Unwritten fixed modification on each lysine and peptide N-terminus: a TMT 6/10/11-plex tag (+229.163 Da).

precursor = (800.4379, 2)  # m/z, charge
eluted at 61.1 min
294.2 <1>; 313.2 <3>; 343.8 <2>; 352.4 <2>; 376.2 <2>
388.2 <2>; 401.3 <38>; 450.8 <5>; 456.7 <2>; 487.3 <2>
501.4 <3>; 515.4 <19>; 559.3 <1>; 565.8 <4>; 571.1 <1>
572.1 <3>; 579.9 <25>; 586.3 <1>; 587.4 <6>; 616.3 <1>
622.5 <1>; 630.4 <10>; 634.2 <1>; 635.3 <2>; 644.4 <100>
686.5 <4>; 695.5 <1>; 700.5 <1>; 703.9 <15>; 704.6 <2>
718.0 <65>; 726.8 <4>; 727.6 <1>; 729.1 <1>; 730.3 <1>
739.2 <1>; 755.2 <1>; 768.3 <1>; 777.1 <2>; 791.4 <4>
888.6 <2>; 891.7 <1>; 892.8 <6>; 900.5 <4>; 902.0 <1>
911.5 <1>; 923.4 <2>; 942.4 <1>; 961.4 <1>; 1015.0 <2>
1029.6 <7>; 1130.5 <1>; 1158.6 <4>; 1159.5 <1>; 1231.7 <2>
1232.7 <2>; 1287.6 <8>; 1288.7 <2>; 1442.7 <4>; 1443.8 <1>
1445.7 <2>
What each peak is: y2 = 313.2; b1 = 587.4; b2 = 686.5; b4 = 900.5; b4++ = 450.8; b5 = 1029.6; b5++ = 515.4; b6 = 1158.6; b6++ = 579.9; b7 = 1287.6; b7++ = 644.4; b8++ = 718.0; prec-H2O++ = 791.4; b6 M+1 = 1159.5; b7 M+1 = 1288.7
Likeliest peptide: KVDVEEEFF, 0.99
Molecular formula: C69[13C]8H116N12[15N]2O22
Precursor error: +0.9 ppm
Backbone bonds with an ion: 7 of 8
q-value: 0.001
Protein: Proliferation marker protein Ki-67 (MKI67, P46013)
Protein positions: 1517-1525
Taxon: Homo sapiens
Precursor neutral mass: 1598.861 Da
Residues the ladder does not order: D3-V4

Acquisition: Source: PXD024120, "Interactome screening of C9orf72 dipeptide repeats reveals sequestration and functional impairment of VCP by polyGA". The analysed material came from Homo sapiens. Recorded for this sample: strain: HEK293T; material: cells; extract: streptavidin pull-down of biotinylated proteins; mixed conditions: BioID2 alone, BioID2-polyGP, -polyGA, -polyPA, -polyGR, -polyPR, pools. The protease here was trypsin. Instrument used: Orbitrap Fusion Lumos. Fragmentation used: CID. Fragment m/z values are accurate only to about 0.5.